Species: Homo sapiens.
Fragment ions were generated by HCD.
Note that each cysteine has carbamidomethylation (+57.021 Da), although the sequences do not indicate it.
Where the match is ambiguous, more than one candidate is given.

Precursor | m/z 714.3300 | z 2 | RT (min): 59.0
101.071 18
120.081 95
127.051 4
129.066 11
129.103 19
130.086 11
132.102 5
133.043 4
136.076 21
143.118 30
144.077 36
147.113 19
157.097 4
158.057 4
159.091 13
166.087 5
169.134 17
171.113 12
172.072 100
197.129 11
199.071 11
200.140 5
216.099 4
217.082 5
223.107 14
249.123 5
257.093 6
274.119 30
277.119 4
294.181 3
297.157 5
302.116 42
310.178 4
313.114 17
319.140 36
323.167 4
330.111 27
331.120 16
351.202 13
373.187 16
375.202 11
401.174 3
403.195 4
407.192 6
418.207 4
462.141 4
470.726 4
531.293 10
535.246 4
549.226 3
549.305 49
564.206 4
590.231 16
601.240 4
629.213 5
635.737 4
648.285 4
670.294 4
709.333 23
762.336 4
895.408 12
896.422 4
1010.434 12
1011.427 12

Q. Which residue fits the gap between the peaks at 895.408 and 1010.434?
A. The separation is 115.026, consistent with aspartate (D) at residue mass 115.027.

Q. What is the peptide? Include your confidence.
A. [Carbamyl]-QFVDWCPTGFK, 90%

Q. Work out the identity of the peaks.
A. 101.071 imm(Q) | 120.081 imm(F) | 129.103 y1-H2O+ | 130.086 y1-NH3+ | 133.043 imm(C(cam)) | 144.077 a1+ | 147.113 y1+ | 159.091 imm(W) | 172.072 b1+ | 294.181 y2+ | 302.116 b2-NH3+ | 319.140 b2+ | 351.202 y3+ | 403.195 internal PTGF | 418.207 b3+ | 462.141 internal DWC | 531.293 y5-H2O+ | 549.305 y5+ | 709.333 y6+ | 895.408 y7+ | 1010.434 y8+